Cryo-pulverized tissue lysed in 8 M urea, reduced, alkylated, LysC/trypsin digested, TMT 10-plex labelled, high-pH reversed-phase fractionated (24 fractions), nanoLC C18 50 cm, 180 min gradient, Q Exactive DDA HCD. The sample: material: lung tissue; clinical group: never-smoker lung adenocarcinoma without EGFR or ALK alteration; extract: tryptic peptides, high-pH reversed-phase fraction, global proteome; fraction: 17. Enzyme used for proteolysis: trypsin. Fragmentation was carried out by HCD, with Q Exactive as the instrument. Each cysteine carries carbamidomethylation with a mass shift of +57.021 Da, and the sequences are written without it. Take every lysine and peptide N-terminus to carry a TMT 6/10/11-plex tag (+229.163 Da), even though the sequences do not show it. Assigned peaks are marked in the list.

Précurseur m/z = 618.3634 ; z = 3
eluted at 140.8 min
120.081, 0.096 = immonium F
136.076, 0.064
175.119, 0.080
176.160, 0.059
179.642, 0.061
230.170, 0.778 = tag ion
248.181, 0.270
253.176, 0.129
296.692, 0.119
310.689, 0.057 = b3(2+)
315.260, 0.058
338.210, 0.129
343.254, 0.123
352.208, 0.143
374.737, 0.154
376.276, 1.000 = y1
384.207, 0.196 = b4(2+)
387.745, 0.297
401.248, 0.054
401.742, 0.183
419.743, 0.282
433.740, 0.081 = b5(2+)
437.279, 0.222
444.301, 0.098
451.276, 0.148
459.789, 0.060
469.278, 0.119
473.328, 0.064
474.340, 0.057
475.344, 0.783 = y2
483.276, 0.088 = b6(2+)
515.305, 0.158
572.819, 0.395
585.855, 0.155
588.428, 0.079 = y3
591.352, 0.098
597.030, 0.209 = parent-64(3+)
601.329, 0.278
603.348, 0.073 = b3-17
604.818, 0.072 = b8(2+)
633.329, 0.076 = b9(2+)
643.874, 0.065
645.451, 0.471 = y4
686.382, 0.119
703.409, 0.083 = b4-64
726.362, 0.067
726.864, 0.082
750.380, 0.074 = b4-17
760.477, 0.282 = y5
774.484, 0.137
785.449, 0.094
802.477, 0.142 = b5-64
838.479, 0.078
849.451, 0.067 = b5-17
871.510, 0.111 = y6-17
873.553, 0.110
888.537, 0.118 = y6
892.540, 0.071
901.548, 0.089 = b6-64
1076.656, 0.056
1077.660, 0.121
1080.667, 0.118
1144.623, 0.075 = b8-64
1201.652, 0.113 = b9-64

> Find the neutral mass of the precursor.
1852.068 Da [(m/z − 1.00728) × 3].

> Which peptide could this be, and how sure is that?
RFSM[Oxidation]VVQDGIVK, 0.99

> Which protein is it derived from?
Peroxiredoxin-5, mitochondrial (PRDX5, P30044), residues 180 to 191.

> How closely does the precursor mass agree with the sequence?
The calculated m/z equals 618.3622; accordingly, the error equals +2.0 ppm.